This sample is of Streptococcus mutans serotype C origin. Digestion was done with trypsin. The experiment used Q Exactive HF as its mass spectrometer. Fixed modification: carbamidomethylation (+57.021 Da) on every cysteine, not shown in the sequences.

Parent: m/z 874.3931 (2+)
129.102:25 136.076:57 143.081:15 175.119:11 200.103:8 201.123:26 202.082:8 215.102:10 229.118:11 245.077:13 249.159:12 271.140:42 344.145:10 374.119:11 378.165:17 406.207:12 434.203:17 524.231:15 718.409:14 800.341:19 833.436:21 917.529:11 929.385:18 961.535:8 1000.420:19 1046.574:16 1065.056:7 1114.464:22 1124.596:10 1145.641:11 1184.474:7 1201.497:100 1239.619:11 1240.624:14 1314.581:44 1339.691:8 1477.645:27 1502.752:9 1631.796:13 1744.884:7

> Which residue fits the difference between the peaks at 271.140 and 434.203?
Difference 163.063, in line with tyrosine (Y) (residue mass 163.063).

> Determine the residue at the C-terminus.
R, arginine.

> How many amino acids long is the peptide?
The peptide has 15 residues.

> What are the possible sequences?
AAQYISNAEFESMMR (near certain)

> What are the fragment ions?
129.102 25 unknown
136.076 57 imm Y
143.081 15 b2
175.119 11 y1
200.103 8 internal AQ
201.123 26 internal IS
202.082 8 internal SN
215.102 10 unknown
229.118 11 unknown
245.077 13 unknown
249.159 12 unknown
271.140 42 b3
344.145 10 unknown
374.119 11 unknown
378.165 17 unknown
406.207 12 a4
434.203 17 b4
524.231 15 y4
718.409 14 unknown
800.341 19 y6
833.436 21 unknown
917.529 11 unknown
929.385 18 y7
961.535 8 unknown
1000.420 19 y8
1046.574 16 unknown
1065.056 7 unknown
1114.464 22 y9
1124.596 10 unknown
1145.641 11 unknown
1184.474 7 y10-NH3
1201.497 100 y10
1239.619 11 unknown
1240.624 14 unknown
1314.581 44 y11
1339.691 8 unknown
1477.645 27 y12
1502.752 9 unknown
1631.796 13 unknown
1744.884 7 unknown
Likely also present: VDYIAANKIEYVDYKDTELLSR/3 at m/z 873.45, with b2 215.102, b3 378.165, y6 718.409, y7 833.436, y8 961.535, y9 1124.596, y10 1239.619